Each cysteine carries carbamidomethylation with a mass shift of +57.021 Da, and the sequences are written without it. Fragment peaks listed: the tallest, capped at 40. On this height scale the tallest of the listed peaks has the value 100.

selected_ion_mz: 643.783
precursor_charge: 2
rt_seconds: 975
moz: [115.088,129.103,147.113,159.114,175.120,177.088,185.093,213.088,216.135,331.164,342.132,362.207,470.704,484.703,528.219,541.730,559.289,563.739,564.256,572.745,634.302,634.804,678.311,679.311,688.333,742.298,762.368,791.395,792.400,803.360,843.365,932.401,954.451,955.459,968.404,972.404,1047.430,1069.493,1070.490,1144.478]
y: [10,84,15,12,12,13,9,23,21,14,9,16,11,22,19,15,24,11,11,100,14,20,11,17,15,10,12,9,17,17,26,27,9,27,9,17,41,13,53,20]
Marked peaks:
177.088 y_2 +SA
688.333 y_6
803.360 y_7 +D
932.401 y_8 +E
1047.430 y_9 +D
1144.478 y_10 +P
572.745 y_10 2+
563.739 y_10-H2O 2+
115.088 a_2
342.132 int. PDE
742.298 int. PDEDRE
Possible identities:
1. AAPDEDREPESA (prob. 98%)
Modifications: none; Formula: C51H79N15O24; Calculated monoisotopic mass: 1285.5422 Da; Matched intensity: 33%; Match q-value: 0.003; Neutral mass: 1285.551 Da; Residues whose order the peaks leave open: R7-E10, S11-A12

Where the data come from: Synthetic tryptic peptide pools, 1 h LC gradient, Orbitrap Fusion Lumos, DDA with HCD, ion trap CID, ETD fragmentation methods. Conditions of this sample: run type: standard; material: synthetic tryptic peptide pool. Precursors were fragmented using HCD. The peptides are synthetic standards.